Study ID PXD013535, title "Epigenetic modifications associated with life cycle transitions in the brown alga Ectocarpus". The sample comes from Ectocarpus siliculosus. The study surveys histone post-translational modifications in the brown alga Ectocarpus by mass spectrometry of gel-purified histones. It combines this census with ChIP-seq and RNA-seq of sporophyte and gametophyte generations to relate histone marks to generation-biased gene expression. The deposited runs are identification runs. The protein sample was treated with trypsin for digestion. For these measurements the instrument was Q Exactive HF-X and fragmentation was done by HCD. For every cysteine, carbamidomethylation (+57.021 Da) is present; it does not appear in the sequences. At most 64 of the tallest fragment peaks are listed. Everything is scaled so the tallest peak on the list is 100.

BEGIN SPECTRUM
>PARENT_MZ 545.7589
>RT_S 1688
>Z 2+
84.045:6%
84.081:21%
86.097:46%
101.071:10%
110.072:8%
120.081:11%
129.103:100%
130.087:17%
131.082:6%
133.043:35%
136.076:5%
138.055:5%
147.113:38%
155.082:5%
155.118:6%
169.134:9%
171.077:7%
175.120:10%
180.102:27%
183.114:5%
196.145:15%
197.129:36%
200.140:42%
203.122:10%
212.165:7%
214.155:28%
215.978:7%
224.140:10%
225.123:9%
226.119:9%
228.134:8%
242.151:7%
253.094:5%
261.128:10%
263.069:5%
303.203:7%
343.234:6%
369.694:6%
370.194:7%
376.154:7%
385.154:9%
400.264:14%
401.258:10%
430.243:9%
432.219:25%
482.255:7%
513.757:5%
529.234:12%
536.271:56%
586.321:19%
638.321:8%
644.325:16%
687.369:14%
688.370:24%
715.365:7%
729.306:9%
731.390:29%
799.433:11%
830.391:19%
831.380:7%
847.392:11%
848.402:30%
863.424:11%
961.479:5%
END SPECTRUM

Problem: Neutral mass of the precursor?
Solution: A neutral mass of 1089.503 Da follows from (m/z − 1.00728) × 2.

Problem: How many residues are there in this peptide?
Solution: Its length is 10 residues.

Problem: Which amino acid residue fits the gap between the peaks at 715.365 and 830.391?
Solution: Difference 115.026, in line with aspartate (D) (residue mass 115.027).

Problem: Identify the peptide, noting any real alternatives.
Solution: LM[Oxidation]DAPEDGVK
Match confidence: 0.99

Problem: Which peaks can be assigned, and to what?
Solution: 147.113 y1; 303.203 y3; 644.325 y6; 715.365 y7; 830.391 y8; 261.128 b2; 376.154 b3; 129.103 y1-H2O; 130.087 y1-NH3; 197.129 b2-CH4SO; 513.757 parent-CH4SO++; 84.045 imm(E-H2O); 84.081 imm(K-NH3); 86.097 imm(L/I)

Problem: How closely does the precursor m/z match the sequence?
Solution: Calculated m/z: 545.7579; error: +1.9 ppm.

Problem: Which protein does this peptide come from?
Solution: peptidylprolyl isomerase (Esi_0197_0055, D8LHP1), residues 151 to 160.